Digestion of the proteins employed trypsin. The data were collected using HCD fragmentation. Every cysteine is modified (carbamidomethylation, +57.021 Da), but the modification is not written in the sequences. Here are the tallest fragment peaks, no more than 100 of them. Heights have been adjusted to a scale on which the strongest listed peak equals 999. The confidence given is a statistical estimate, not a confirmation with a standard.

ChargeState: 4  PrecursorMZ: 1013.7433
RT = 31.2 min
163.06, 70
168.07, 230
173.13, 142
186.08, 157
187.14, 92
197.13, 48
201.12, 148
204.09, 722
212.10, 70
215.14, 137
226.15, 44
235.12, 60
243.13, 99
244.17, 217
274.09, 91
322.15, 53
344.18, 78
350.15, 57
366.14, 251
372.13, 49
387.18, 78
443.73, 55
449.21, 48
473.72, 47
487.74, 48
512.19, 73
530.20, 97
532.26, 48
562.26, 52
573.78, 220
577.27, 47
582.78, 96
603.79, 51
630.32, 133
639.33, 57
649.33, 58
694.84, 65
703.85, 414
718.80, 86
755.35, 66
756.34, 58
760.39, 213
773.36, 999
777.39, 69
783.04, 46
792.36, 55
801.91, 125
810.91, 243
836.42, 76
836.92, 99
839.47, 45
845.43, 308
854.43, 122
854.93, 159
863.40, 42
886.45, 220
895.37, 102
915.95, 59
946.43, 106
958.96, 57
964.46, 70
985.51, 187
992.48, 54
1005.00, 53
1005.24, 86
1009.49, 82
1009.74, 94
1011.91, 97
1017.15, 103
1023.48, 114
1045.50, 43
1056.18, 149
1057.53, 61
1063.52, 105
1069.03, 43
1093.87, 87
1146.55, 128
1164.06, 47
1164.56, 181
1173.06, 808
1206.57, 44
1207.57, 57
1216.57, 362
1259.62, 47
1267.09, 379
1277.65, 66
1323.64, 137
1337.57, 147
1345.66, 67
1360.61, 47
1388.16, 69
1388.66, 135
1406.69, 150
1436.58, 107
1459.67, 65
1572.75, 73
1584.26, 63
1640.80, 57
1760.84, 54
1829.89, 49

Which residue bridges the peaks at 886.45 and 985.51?
The distance between the peaks is 99.06, which fits the residue mass of valine (V), 99.07.

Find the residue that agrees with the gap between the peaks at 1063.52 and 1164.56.
Between the peaks lies a gap of 101.04, matching threonine (T), for which the residue mass is 101.05.

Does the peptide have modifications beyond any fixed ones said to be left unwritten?
Nope.

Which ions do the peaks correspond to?
244.17 y2 +PK, 562.26 y5 +CGT, 773.36 y7 +PN, 387.18 y7++, 886.45 y8 +I, 443.73 y8++, 985.51 y9 +V, 1345.66 y13, 1829.89 y17, 958.96 y18++ +S, 1023.48 y19++ +E, 1173.06 y22++ +PTT, 1216.57 y23++ +S, 1267.09 y24++ +T, 1323.64 y25++ +I, 1388.16 y26++ +E, 201.12 b2 +VT, 649.33 b6, 777.39 b7 +Q, 992.48 b9 +NT, 1063.52 b10 +A, 532.26 b10++, 1164.56 b11 +T, 582.78 b11++, 1277.65 b12 +L, 639.33 b12++, 1406.69 b13 +E, 703.85 b13++, 760.39 b14++ +I, 810.91 b15++ +T, 854.43 b16++ +S, 1056.18 b30+++, 1093.87 b31+++ +I, 226.15 y2-H2O, 755.35 y7-H2O, 756.34 y7-NH3, 1164.06 y22-H2O++, 1207.57 y23-H2O++, 1572.75 y30-NH3++, 487.74 b9-H2O++, 1045.50 b10-H2O, 1146.55 b11-H2O, 573.78 b11-H2O++, 630.32 b12-H2O++, 694.84 b13-H2O++, 801.91 b15-H2O++, 845.43 b16-H2O++, 173.13 a2, 1009.49 parent-NH3++++, 187.14 internal-TL-CO, 197.13 internal-TL-H2O, 212.10 internal-PN, 215.14 internal-TL, 235.12 internal-PH, 243.13 internal-LE, 322.15 internal-SPH, 344.18 internal-TLE, 350.15 internal-PDH, 372.13 internal-PNC, 449.21 internal-PDHV, 530.20 internal-PNCGT, 577.27 internal-PDHVQ, 854.93 b16++ iso1, 1009.74 parent-NH3++++ iso1, 1388.66 y26++ iso1

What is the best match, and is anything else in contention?
VTPDHVQNTATLEITSPTTESPHSYTSTAVIPNCGTPK, high

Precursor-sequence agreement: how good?
Using the theoretical m/z of 1013.7443, one obtains an error of -1.0 ppm.

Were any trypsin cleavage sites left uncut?
No missed sites.

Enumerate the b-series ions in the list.
b2, b6, b7, b9, b10, b11, b12, b13, b14, b15, b16, b30 and b31.